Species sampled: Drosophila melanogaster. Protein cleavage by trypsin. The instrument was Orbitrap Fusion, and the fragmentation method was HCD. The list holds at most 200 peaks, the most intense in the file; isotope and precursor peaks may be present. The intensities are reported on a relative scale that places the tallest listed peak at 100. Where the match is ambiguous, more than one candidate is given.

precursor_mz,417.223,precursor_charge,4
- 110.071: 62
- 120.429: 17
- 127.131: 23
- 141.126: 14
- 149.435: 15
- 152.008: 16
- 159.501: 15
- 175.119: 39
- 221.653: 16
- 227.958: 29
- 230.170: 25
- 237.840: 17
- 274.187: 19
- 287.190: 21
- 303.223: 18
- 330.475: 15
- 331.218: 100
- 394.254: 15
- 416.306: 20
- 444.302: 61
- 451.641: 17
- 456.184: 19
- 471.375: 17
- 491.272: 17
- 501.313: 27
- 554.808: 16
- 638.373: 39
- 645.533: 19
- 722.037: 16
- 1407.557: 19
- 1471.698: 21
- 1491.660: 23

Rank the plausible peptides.
1. (tmt)-TLASC(cam)EHHNIVR (99%)

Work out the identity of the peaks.
175.119: y1
274.187: y2
501.313: y4
638.373: y5
331.218: b1
444.302: b2
303.223: a1
110.071: imm. H
230.170: intact tag
127.131: tag reporter